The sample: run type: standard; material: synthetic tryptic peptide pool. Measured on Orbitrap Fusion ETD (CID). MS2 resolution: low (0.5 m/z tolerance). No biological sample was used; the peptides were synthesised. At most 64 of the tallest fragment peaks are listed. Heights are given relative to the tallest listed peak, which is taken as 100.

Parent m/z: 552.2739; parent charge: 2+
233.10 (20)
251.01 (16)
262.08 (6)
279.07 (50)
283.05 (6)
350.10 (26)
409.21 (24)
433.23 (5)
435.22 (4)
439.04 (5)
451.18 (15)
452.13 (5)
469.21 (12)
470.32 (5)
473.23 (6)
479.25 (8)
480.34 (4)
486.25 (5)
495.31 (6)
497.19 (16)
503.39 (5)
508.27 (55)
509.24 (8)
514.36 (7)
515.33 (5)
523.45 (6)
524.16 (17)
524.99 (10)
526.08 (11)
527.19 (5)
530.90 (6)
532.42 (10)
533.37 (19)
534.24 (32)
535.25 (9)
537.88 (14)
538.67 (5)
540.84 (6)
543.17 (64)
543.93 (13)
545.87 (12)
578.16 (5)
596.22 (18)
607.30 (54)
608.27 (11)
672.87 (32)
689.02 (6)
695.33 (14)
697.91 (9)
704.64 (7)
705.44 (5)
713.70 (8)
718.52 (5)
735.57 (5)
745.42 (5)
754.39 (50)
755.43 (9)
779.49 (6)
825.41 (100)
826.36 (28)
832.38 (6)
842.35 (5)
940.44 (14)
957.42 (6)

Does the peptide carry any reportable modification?
No, none to report.

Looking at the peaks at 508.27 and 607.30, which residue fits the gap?
Gap of 99.03 observed, consistent with residue mass 99.07 for valine (V).

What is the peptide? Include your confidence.
- YDAFVVFDK (99%)

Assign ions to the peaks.
251.01 a2; 262.08 y2; 279.07 b2; 350.10 b3; 409.21 y3; 469.21 a4; 479.25 b4-H2O; 497.19 b4; 508.27 y4; 509.24 y4 isotope; 543.17 precursor-H2O++; 578.16 b5-H2O; 596.22 b5; 607.30 y5; 608.27 y5 isotope; 695.33 b6; 754.39 y6; 755.43 y6 isotope; 825.41 y7; 826.36 y7 isotope; 842.35 b7; 940.44 y8; 957.42 b8

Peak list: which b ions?
b2, b3, b4, b5, b6, b7 and b8.

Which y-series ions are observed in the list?
y2, y3, y4, y5, y6, y7 and y8.